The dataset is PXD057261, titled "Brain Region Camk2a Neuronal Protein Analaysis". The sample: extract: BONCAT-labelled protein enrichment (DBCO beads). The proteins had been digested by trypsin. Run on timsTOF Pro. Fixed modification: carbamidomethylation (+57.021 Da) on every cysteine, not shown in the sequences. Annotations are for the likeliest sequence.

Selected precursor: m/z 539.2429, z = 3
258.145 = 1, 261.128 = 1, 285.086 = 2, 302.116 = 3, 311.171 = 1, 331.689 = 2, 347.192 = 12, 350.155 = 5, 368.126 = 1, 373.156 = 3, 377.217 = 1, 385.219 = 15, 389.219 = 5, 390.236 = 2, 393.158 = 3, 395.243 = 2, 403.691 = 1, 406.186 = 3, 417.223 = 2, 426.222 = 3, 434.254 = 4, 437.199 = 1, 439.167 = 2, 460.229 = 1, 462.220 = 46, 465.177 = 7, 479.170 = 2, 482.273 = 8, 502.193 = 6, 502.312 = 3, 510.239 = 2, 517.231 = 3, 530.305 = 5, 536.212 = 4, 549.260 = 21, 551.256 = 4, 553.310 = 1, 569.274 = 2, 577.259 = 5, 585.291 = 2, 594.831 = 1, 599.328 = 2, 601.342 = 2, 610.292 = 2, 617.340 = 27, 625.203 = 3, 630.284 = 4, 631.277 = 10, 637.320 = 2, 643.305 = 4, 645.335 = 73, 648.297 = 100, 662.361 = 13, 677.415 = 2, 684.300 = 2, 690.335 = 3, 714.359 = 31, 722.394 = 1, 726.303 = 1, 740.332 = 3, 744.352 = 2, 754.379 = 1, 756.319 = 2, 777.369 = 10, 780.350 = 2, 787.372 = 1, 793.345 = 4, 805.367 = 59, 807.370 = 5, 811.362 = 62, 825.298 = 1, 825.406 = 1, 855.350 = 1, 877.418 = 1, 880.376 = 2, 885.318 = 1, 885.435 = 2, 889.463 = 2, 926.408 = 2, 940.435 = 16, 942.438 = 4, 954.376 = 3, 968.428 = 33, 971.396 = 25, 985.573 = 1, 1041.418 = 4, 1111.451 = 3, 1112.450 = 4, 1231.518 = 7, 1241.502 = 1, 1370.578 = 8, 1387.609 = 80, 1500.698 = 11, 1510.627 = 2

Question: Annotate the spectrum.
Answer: 347.192 is y3 +AEK, 462.220 is y4 +D, 648.297 is y5 +W, 811.362 is y6 +Y, 406.186 is y6 2+, 971.396 is y7 +C, 1231.518 is y9 +PY, 1387.609 is y10 +R, 1500.698 is y11 +I, 385.219 is b3 +DIR, 482.273 is b4 +P, 645.335 is b5 +Y, 805.367 is b6 +C, 968.428 is b7 +Y, 258.145 is y2-H2O, 630.284 is y5-H2O, 631.277 is y5-NH3, 793.345 is y6-H2O, 954.376 is y7-NH3, 1370.578 is y10-NH3, 726.303 is b11-H2O 2+, 617.340 is a5, 777.369 is a6, 940.435 is a7, 302.116 is WD internal, 417.223 is RPY internal, 465.177 is YWD internal, 502.193 is WDAE internal, 530.305 is IRPY internal, 536.212 is YWDA internal, 577.259 is RPYC internal, 885.318 is PYCYWD internal

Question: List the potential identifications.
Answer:
1. DIRPYCYWDAEK: secure

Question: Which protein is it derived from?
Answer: Aspartate aminotransferase, cytoplasmic (Got1, P05201), residues 155 to 166.